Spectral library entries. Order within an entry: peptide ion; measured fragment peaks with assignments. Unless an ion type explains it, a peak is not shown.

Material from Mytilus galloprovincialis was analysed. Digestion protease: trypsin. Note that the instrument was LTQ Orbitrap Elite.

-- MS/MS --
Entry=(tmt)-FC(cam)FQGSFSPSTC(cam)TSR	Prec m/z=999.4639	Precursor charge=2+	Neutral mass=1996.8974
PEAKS
• 112.088:5 immonium R-NH3
• 120.081:20 immonium F
• 133.044:12 immonium C(cam)
• 175.120:20 y1
• 230.172:100 tag ion
• 262.153:8 y2
• 346.176:5 y3-NH3
• 349.246:28 a1
• 363.201:5 y3
• 377.241:30 b1
• 509.278:23 a2
• 523.233:6 y4
• 537.272:42 b2
• 624.282:5 y5
• 656.348:19 a3
• 684.341:14 b3
• 711.311:5 y6
• 784.411:10 a4
• 791.341:15 y7-NH3
• 808.367:22 y7
• 812.403:20 b4
• 869.421:13 b5
• 895.397:9 y8
• 928.458:14 a6
• 938.448:6 b6-H2O
• 956.454:22 b6
• 1042.468:10 y9
• 1075.528:11 a7
• 1103.521:13 b7
• 1162.556:5 a8
• 1186.526:17 y11
• 1190.556:16 b8
• 1297.557:6 y12-NH3
• 1314.578:9 y12
• 1461.640:13 y13
• 1621.678:9 y14
Est. probability: 99%

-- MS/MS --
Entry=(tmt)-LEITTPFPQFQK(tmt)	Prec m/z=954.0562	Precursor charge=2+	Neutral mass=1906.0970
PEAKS
• 230.170:100 tag ion
• 315.259:26 a1
• 343.254:27 b1
• 373.186:10 int. FPQ
• 376.275:22 y1
• 444.301:16 a2
• 472.296:74 b2
• 487.306:3 y2-NH3
• 501.245:5 int. PQFQ
• 504.334:13 y2
• 557.384:9 a3
• 585.380:26 b3
• 651.401:19 y3
• 658.432:6 a4
• 668.417:9 b4-H2O
• 686.427:30 b4
• 759.478:7 a5
• 762.428:4 y4-NH3
• 769.463:15 b5-H2O
• 779.455:4 y4
• 787.475:22 b5
• 876.513:42 y5
• 1023.572:3 y6
• 1031.587:10 b7
• 1103.599:3 y7-NH3
• 1120.632:12 y7
Est. probability: 99%

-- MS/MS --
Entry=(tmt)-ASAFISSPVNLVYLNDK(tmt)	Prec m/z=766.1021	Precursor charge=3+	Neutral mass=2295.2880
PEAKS
• 120.081:21 immonium F
• 136.075:28 immonium Y
• 230.170:69 tag ion
• 311.171:36 int. PVN
• 376.275:40 y1
• 388.237:14 b2
• 424.255:12 int. PVNL
• 459.276:15 b3
• 588.319:15 y3-NH3
• 605.343:35 y3
• 606.343:100 b4
• 718.427:25 y4
• 719.425:45 b5
• 806.459:34 b6
• 875.479:39 b7-H2O
• 881.486:24 y5
• 893.487:47 b7
Est. probability: 99%